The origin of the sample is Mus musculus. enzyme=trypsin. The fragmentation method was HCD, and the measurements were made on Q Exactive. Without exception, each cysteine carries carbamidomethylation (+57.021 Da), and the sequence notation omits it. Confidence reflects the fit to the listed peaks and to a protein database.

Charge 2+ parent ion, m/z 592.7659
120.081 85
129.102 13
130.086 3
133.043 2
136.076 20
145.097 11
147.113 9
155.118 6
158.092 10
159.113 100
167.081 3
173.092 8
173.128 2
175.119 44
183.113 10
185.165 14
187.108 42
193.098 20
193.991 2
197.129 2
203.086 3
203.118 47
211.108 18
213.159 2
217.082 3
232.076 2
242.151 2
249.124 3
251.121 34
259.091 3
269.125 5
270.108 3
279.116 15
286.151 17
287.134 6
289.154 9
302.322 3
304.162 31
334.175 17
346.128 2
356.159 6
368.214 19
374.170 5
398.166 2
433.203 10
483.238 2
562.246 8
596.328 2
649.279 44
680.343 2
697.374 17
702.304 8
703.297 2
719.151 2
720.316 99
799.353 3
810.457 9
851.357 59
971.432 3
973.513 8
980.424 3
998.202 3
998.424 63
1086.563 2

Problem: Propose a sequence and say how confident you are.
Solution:
  SVFMASEEER, probability 99%

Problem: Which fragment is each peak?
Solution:
120.08 → imm. F
158.09 → y1-NH3
159.11 → a2
175.12 → y1
187.11 → b2
203.09 → MA internal
217.08 → SE internal
251.12 → FM-CO internal
259.09 → EE internal
279.12 → FM internal
286.15 → y2-H2O
287.13 → y2-NH3
304.16 → y2
334.18 → b3
433.20 → y3
562.25 → y4
649.28 → y5
702.30 → y6-H2O
720.32 → y6
851.36 → y7
998.42 → y8

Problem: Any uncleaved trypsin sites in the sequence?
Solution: Zero missed sites.

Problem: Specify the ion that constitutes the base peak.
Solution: That's a2 at m/z 159.113, in other words the first 2 residues (SV), charge 1+, minus CO.

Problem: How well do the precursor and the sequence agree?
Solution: The calculated m/z comes out at 592.7662, for an error of -0.6 ppm.